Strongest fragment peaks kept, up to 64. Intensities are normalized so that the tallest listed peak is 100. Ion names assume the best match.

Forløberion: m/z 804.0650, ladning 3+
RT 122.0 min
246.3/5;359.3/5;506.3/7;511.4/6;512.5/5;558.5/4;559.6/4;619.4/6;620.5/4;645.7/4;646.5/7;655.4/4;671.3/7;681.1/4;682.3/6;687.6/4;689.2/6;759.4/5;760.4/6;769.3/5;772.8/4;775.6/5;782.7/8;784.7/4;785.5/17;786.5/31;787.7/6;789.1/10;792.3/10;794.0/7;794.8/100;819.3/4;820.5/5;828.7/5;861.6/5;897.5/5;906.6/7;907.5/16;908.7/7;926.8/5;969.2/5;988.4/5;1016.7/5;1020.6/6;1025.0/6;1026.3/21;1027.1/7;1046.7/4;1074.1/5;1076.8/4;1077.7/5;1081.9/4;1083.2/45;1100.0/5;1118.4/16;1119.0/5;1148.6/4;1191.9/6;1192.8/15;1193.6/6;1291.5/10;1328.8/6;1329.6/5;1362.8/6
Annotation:
y2: 246.3
y3: 359.3
y11^2: 655.4
y18^2: 1025.0
b6: 671.3
b9: 988.4
b12: 1362.8
b18^2: 1026.3
b19^2: 1083.2
b20^2: 1118.4
y11-H2O: 1291.5
b14-H2O^2: 789.1
Candidate: VDM[Oxidation]PVIFGLLTC[Carbamidomethyl]MTEEQALAR (0.85)
Mods: oxidation on M3 and carbamidomethylation on C12; Bond coverage: 8 of 20; Protein match: 6,7-dimethyl-8-ribityllumazine synthase (RIB4, P50861); Position in protein: 117-137; Precursor neutral mass: 2409.173 Da

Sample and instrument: Derived from Saccharomyces cerevisiae. The sample: material: mother cells; treatment: alpha-factor synchronization; time: one cell cycle after G1 release; fraction: fraction 2. Protease for the digest: trypsin. Acquired on LTQ Orbitrap. Fragments were measured at unit resolution, so match them within 0.5 m/z.